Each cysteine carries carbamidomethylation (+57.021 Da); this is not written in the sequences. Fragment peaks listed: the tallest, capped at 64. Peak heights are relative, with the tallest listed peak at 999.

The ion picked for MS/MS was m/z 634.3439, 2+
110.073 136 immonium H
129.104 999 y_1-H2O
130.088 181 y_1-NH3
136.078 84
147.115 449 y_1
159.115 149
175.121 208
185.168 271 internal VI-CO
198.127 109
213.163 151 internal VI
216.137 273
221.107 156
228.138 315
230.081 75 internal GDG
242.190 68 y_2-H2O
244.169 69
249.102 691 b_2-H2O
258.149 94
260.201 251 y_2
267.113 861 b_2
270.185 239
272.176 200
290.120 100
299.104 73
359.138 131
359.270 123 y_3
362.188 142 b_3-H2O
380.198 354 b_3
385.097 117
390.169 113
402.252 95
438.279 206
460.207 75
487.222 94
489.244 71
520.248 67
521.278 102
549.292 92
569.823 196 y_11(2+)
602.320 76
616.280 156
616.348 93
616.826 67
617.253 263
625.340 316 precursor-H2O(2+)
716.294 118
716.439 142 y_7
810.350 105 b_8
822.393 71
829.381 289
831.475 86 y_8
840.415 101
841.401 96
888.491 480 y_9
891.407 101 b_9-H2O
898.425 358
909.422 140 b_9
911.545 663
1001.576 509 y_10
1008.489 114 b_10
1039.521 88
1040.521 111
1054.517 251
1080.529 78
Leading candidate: EHLGDGSNVVIK
Confidence: almost certain
PTMs: none
Formula: C54H90N16O19
Error: +13.0 ppm
Matched intensity: 53%
Bonds covered: 9 of 11
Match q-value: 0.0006
Observed mass: 1266.673 Da

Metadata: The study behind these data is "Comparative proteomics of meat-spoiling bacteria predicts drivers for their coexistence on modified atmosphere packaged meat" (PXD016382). Conditions of this sample: material: bacterial cells; medium: meat simulation medium; time: exponential growth phase. Proteins were cut into peptides with trypsin. Instrument: Q Exactive HF-X (fragmentation by HCD).